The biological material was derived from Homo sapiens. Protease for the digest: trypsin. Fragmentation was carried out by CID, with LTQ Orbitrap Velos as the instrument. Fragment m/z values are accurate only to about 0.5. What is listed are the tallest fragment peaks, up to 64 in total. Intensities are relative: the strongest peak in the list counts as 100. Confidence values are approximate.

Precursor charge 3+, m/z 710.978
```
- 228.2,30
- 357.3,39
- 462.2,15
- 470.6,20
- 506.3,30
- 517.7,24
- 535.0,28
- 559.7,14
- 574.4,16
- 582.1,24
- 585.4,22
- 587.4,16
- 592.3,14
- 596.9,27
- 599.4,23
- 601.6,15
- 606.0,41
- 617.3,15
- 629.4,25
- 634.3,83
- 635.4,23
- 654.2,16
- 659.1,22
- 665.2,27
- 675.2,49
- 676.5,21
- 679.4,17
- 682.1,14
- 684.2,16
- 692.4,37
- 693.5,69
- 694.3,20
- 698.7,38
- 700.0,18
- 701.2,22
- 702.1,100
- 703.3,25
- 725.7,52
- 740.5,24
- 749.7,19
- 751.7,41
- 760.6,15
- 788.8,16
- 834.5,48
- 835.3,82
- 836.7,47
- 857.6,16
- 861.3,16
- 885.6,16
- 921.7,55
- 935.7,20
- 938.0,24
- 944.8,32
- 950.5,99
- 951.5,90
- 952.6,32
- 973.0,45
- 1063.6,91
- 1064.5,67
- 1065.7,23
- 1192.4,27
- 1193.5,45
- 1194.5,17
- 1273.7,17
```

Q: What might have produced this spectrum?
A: SVASNQSEMEFSSLQDM[+15.9949]PK (99%)

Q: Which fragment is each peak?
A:
506.3: y4
535.0: y9++
587.4: b6
596.9: b11-H2O++
599.4: y10++
606.0: b11++
634.3: y5
635.4: y5 M+1
665.2: y11++
740.5: b14-H2O++
749.7: b14++
834.5: y7
921.7: y8
935.7: b17-H2O++
944.8: b17++
973.0: y17++
1063.6: b10
1064.5: b10 M+1

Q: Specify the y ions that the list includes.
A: y4, y5, y7, y8, y9, y10, y11 and y17.

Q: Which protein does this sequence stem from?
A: Cell cycle and apoptosis regulator protein 2 (CCAR2, Q8N163), residues 675 to 693.

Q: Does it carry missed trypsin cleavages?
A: No missed cleavages.

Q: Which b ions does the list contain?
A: b6, b10, b11, b14 and b17.